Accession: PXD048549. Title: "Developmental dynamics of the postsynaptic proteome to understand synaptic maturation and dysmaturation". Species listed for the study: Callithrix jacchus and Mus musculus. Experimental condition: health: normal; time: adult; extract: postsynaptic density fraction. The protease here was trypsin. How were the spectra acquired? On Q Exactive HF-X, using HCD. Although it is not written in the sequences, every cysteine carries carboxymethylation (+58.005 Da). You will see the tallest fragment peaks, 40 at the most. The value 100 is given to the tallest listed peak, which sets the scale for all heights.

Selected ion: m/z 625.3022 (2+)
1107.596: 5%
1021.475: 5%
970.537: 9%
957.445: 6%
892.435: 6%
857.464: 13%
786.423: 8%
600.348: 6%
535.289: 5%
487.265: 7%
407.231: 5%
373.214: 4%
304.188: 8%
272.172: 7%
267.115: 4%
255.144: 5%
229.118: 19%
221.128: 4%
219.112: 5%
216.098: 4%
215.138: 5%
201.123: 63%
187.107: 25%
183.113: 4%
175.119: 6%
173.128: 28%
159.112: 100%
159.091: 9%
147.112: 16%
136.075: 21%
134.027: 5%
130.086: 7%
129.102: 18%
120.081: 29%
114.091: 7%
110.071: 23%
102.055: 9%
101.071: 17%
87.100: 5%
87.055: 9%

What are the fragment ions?
| m/z | ion |
|---|---|
| 101.071 | immonium Q |
| 102.055 | immonium E |
| 129.102 | y1-18 |
| 130.086 | y1-17 |
| 147.112 | y1 |
| 201.123 | a2 |
| 229.118 | b2 |
| 407.231 | y3 |
| 535.289 | y4 |
| 892.435 | y7 |
| 1021.475 | y8 |

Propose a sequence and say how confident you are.
DLEDEIQM[Oxidation]LK
ID confidence: 0.99